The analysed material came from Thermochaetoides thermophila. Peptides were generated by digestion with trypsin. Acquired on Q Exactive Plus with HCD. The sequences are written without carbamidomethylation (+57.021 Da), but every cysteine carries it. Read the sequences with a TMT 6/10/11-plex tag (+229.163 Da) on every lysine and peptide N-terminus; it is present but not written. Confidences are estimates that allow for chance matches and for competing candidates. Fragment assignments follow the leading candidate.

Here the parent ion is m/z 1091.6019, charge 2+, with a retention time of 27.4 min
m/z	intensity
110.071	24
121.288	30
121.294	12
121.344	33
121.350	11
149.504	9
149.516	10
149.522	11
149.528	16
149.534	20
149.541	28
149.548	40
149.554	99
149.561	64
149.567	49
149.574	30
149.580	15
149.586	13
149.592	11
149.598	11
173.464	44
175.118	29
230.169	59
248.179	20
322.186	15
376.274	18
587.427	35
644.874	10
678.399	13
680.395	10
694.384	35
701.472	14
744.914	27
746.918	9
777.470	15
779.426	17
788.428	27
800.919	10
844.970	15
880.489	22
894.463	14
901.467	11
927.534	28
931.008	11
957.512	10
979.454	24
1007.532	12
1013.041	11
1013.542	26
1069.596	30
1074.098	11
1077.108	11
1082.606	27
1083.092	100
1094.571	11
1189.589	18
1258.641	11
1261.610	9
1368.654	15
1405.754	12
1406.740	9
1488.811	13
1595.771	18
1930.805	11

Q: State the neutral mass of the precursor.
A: 2181.189 Da, from (m/z − 1.00728) × 2.

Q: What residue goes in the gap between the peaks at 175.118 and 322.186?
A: For a gap of 147.068, the match is phenylalanine (F), with residue mass 147.068.

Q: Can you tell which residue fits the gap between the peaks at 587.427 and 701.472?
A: The two peaks differ by 114.045; this matches asparagine (N), residue mass 114.043.

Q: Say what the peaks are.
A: y1 +R (175.118); y2 +F (322.186); y6 (694.384); y8 +AE (894.463); y10 +SI (1094.571); y12 +NC (1368.654); y14 +NL (1595.771); b1 +K (587.427); b2 +N (701.472); b7++ (644.874); b8++ +A (680.395); b9 +E (1488.811); b9++ (744.914); b10++ +S (788.428); b11++ +L (844.970); b12++ +A (880.489); b13++ +T (931.008); b10-H2O++ (779.426); precursor-H2O++ (1082.606); precursor-NH3++ (1083.092); intact tag (230.169)

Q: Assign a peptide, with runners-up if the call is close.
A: KNLNCSIAESLATFR - near certain